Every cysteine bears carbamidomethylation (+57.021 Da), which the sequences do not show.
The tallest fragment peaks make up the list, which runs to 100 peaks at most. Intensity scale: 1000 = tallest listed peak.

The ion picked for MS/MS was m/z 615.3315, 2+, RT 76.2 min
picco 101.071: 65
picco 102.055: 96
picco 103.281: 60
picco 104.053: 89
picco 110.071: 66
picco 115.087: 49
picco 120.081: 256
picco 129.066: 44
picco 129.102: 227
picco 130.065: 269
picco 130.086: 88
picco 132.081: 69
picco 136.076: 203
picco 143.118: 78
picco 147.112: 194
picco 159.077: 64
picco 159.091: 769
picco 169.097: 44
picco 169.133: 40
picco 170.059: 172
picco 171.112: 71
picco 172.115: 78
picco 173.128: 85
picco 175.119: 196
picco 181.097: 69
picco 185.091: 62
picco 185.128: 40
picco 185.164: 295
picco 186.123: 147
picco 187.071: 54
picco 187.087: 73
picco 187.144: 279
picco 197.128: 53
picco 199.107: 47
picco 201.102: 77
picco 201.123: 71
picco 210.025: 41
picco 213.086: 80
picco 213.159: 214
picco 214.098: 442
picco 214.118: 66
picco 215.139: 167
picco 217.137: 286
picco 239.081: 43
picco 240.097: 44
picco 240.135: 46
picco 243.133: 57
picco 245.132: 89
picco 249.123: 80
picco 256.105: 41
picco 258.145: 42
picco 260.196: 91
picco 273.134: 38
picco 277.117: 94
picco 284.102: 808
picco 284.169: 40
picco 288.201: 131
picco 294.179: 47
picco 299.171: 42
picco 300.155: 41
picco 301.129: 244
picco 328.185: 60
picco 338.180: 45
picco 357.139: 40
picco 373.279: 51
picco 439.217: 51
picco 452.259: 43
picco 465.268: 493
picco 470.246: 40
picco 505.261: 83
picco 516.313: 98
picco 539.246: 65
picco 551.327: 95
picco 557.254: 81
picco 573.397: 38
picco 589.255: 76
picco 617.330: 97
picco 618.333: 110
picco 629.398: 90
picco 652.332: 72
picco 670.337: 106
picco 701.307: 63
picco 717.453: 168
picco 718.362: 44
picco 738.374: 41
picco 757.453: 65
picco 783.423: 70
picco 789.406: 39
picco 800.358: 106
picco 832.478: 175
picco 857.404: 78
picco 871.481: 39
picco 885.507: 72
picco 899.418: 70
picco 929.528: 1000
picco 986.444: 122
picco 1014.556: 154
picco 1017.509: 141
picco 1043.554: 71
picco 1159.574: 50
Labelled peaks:
| m/z | ion |
|---|---|
| 147.112 | y1 |
| 260.196 | y2 |
| 373.279 | y3 |
| 573.397 | y5 |
| 717.453 | y7 |
| 832.478 | y8 |
| 929.528 | y9 |
| 465.268 | y9^2+ |
| 301.129 | b2 |
| 129.102 | y1-H2O |
| 130.086 | y1-NH3 |
| 284.102 | b2-NH3 |
| 273.134 | a2 |
| 357.139 | int(PDGS) |
| 557.254 | int(PDGSSL) |
| 159.091 | imm. W |
Top candidate: WNPDGSSLLLK
Conf.: 0.99
Elemental formula: C56H88N14O17
Mass error: +2.6 ppm
Explained intensity: 36%
Stretches of unproven order: W1-N2, G5-S6, S7-L8
Likely interfering peptide: TLEQQLEVLR (2+, m/z 614.85): y1 175.119, b2 215.139, y2 288.201, y4 516.313, y5 629.398, y6 757.453, y8 1014.556

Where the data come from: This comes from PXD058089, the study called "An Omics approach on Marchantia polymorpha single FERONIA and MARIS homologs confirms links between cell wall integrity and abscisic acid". Origin (species): Marchantia polymorpha. Conditions of this sample: run type: fraction series; material: thallus with rhizoids; pooled conditions: Tak-1, Tak-2, Mpfer-1, Mpmri-1; extract: strong cation exchange fractionation; fraction: SCX fraction 7. The proteins underwent trypsin digestion. Instrument used: Q Exactive Plus. Fragmentation used: HCD.